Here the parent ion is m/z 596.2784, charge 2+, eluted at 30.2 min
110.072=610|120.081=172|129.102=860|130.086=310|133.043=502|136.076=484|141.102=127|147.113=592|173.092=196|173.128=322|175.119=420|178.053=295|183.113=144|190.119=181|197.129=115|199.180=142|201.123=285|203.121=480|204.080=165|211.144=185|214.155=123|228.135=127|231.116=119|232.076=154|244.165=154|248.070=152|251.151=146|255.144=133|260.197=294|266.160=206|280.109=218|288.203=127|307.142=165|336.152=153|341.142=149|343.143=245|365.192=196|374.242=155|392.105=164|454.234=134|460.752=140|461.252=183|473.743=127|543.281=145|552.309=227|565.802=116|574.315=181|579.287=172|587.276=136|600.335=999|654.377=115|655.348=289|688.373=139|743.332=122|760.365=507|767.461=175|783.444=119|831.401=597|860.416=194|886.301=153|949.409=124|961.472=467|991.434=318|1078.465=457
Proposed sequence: ISC[Carbamidomethyl]AC[Carbamidomethyl]PENLK
Confidence in the match: almost certain
Runners-up: -
Chemical formula: C48H82N14O17S2 | Monoisotopic mass: 1190.5424 Da | Intensity explained: 44% | Backbone bonds with an ion: 8 of 9 | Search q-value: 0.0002 | Protein: PH domain-containing protein (GEV33_004640, A0A8J6HR49) | Residues: 691-700 | Observed mass: 1190.542 Da | Order not shown by the fragments: P6-E7
Identified fragments:
ion	m/z
y1-H2O	129.102
y1-NH3	130.086
imm. C(cam)	133.043
y1	147.113
a2	173.128
b2-H2O	183.113
b2	201.123
y2	260.197
b3-H2O	343.143
y3	374.242
int(C[Carbamidomethyl]AC[Carbamidomethyl])	392.105
parent-H2O(2+)	587.276
y5	600.335
y6-NH3	743.332
y6	760.365
y7	831.401
y8	991.434
y9	1078.465

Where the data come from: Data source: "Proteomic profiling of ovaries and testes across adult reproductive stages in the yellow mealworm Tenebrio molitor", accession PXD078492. The sample was taken from Tenebrio molitor. Experimental condition: material: ovary; time: 1 days post-eclosion. Proteolysis: trypsin. Peptides were fragmented with HCD and the spectra were recorded on Q Exactive HF.